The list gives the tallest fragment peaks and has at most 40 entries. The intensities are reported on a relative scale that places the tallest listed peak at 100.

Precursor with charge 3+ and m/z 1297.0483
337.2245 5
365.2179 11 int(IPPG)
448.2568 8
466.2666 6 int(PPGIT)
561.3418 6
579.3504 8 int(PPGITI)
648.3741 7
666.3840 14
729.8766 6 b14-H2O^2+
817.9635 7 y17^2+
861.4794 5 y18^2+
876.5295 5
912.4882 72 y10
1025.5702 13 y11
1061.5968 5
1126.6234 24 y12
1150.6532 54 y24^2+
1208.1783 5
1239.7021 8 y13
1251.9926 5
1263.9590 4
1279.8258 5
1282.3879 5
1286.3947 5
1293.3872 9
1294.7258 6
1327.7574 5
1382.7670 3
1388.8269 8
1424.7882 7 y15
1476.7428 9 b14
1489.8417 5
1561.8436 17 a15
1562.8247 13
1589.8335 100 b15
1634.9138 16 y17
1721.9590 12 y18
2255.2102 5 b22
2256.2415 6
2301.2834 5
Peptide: FDFTGIPRPTTATAIPPGITISPIGQITLPANGNGGVVK (tentative)

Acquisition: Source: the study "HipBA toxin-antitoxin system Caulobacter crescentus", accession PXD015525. The sample was sourced from Caulobacter vibrioides NA1000. Sample details: strain: NA1000; material: cells; genotype: wild type; time: exponential phase; medium: PYE; extract: SCX fraction, IMAC phosphopeptide enrichment. The peptides result from digestion with trypsin. These are HCD spectra acquired on Q Exactive.